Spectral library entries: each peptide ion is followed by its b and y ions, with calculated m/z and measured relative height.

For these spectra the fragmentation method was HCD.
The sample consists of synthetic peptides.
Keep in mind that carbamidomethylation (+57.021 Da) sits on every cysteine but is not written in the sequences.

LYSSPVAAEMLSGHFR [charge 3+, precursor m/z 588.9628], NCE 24
-----
175.119; 0.04 y1+
277.155; 0.29 b2+
322.187; 0.03 y2+
364.187; 0.04 b3+
424.216; 0.03 y7++
459.246; 0.02 y3+
516.268; 0.07 y4+
524.256; 0.01 y9++
559.774; 0.05 y10++
603.300; 0.11 y5+
609.308; 0.06 y11++
657.835; 0.53 y12++
701.351; 0.18 y13++
716.384; 0.08 y6+
744.867; 1.00 y14++
826.398; 0.20 y15++
847.424; 0.16 y7+
976.467; 0.07 y8+
1047.504; 0.08 y9+
1049.497; 0.02 b10+
1118.541; 0.08 y10+
-----

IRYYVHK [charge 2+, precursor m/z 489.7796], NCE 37
-----
147.113; 0.31 y1+
270.192; 0.11 b2+
284.172; 0.22 y2+
383.240; 0.03 y3+
416.727; 0.04 b6++
433.256; 0.09 b3+
546.303; 0.01 y4+
596.319; 0.53 b4+
695.388; 1.00 b5+
709.367; 0.04 y5+
832.446; 0.27 b6+
-----

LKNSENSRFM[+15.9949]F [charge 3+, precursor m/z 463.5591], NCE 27
-----
166.086; 1.00 y1+
242.186; 0.20 b2+
286.656; 0.11 b5++
313.122; 0.10 y2+
343.677; 0.04 b6++
356.229; 0.08 b3+
443.261; 0.03 b4+
460.190; 0.07 y3+
465.244; 0.26 b8++
538.778; 0.49 b9++
572.304; 0.11 b5+
612.296; 0.55 b10++
616.291; 0.12 y4+
638.293; 0.34 y10++
703.323; 0.25 y5+
817.366; 0.31 y6+
946.409; 0.03 y7+
-----